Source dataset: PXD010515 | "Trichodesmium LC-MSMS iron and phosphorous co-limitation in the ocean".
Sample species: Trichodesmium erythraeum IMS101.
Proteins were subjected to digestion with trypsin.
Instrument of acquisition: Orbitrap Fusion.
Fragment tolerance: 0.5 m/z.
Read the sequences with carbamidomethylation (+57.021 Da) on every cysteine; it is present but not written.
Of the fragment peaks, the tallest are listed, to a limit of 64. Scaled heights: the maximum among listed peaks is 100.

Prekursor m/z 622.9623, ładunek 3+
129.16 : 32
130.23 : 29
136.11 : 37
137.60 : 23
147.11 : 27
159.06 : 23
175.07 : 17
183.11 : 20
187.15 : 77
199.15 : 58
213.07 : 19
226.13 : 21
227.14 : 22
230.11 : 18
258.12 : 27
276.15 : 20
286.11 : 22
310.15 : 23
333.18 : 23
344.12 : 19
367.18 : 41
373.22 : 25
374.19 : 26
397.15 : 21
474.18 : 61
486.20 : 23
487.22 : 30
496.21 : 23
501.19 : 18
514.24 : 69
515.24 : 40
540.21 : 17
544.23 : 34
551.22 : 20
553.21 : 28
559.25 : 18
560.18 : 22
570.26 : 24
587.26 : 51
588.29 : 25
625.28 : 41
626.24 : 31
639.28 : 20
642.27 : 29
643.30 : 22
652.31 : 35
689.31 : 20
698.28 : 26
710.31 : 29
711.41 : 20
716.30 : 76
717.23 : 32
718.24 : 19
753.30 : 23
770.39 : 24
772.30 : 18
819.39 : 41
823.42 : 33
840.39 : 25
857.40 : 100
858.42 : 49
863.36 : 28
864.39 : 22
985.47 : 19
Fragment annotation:
129.16 y1-H2O
136.11 imm Y
147.11 y1
199.15 b2
310.15 y2
367.18 y3
474.18 b4
496.21 y4-H2O
514.24 y4
540.21 b9-H2O(2+)
559.25 a5
570.26 b5-NH3
587.26 b5
588.29 b5 13C
625.28 y5-NH3
642.27 y5
698.28 b6-H2O
716.30 b6
717.23 b6 13C
753.30 y6-NH3
770.39 y6
840.39 y7-NH3
857.40 y7
858.42 y7 13C
863.36 b7
First choice: TPQM[Oxidation]IEFFSQQFGYK
Confidence: 0.99
PTMs: oxidation on M4
Elemental formula: C87H123N19O25S
Monoisotopic mass: 1865.8658 Da
Mass error: -0.4 ppm
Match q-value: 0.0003
From protein: Aminopeptidase N (Tery_0295, Q119P9)
Protein positions: 245-259
Observed mass: 1865.865 Da
Stretches of unproven order: T1-P2, Q3-M4